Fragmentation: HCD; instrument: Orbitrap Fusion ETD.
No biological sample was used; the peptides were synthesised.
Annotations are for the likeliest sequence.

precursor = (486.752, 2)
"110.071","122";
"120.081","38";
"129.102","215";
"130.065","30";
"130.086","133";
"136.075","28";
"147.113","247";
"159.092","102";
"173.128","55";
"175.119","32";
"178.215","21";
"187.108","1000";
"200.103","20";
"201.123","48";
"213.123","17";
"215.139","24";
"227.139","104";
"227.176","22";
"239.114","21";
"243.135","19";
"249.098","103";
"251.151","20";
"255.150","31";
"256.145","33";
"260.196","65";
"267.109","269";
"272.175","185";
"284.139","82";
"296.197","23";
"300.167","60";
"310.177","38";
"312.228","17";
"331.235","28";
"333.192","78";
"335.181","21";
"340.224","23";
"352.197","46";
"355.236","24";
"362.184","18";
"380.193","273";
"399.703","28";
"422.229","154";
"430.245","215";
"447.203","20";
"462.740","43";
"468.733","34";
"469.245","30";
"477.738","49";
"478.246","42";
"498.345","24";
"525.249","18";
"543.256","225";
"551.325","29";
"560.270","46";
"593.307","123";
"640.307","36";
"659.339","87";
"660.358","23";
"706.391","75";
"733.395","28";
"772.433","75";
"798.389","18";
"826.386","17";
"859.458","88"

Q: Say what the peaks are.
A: {"147.113": "y(1) +K", "333.192": "y(2) +W", "430.245": "y(3) +P", "593.307": "y(4) +Y", "706.391": "y(5) +L", "422.229": "y(6)^2 +H", "267.109": "b(2) +[+42.0106]-SH", "380.193": "b(3) +L", "543.256": "b(4) +Y", "640.307": "b(5) +P", "826.386": "b(6) +W", "129.102": "y(1)-H2O", "130.086": "y(1)-NH3", "249.098": "b(2)-H2O", "362.184": "b(3)-H2O", "525.249": "b(4)-H2O", "239.114": "a(2)", "352.197": "a(3)", "798.389": "a(6)", "251.151": "internal-HL", "256.145": "internal-PW-CO", "284.139": "internal-PW", "447.203": "internal-YPW", "110.071": "Imm-H", "136.075": "Imm-Y", "159.092": "Imm-W"}

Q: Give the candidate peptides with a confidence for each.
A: [+42.0106]-SHLYPWK [0.85]; alternatively none of these [0.15]

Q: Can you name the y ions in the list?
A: y1, y2, y3, y4, y5 and y6.

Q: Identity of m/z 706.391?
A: That peak, m/z 706.391, is y(5): the last 5 residues (LYPWK), charge 1+.

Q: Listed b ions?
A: b2, b3, b4, b5 and b6.